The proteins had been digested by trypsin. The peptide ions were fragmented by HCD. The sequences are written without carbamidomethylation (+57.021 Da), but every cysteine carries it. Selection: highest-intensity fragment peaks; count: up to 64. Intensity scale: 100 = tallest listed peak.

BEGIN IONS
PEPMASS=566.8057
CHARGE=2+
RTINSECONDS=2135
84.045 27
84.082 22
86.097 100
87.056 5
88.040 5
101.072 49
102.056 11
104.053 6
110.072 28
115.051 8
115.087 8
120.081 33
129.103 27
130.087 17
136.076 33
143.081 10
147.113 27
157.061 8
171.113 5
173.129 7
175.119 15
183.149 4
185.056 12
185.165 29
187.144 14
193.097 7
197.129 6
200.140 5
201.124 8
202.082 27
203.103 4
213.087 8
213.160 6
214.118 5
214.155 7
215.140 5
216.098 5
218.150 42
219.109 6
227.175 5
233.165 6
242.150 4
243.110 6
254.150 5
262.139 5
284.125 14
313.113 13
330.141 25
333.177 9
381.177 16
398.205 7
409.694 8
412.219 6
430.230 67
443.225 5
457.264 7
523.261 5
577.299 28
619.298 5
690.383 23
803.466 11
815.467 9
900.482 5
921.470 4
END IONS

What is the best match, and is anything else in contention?
* SNQILFPDAK (prob. 0.99)

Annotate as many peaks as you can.
147.113 y1
218.150 y2
333.177 y3
430.230 y4
577.299 y5
690.383 y6
803.466 y7
202.082 b2
330.141 b3
443.225 b4
129.103 y1-H2O
130.087 y1-NH3
200.140 y2-H2O
201.124 y2-NH3
412.219 y4-H2O
457.264 y8-H2O^2+
185.056 b2-NH3
313.113 b3-NH3
213.087 internal-PD
214.155 internal-QI-CO
227.175 internal-IL
242.150 internal-QI
243.110 internal-NQ
284.125 internal-PDA
84.045 immonium Q-NH3
84.082 immonium K-NH3
86.097 immonium L/I
87.056 immonium N
88.040 immonium D
101.072 immonium Q
120.081 immonium F